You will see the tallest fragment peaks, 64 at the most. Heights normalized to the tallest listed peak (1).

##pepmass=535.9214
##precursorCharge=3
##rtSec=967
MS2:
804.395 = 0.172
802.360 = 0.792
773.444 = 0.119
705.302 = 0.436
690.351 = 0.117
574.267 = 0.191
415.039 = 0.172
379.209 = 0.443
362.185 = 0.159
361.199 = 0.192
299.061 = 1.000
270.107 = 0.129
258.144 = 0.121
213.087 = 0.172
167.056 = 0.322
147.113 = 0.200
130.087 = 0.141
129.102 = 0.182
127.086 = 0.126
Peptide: QLHPDVNPGDDAAEK
Confidence: highly likely, 90%
Molecular formula: C67H104N20O26 | Calculated monoisotopic mass: 1604.7431 Da | Mass error: -0.4 ppm | Intensity explained: 66% | Bond coverage: 5 of 14 | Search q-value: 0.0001 | Neutral mass: 1604.742 Da
Explained peaks: 129.102 is y1-H2O | 130.087 is y1-NH3 | 147.113 is y1 | 213.087 is int. PD | 258.144 is y2-H2O | 270.107 is int. PGD | 361.199 is b3-H2O | 362.185 is b3-NH3 | 379.209 is b3 | 574.267 is b5-NH3 | 690.351 is b6 | 705.302 is y7 | 802.360 is y8 | 804.395 is b7

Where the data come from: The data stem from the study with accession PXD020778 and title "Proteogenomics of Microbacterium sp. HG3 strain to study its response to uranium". Species: Microbacterium sp. Experimental condition: strain: HG3. Digestion of the proteins employed trypsin. MS instrument: Q Exactive HF.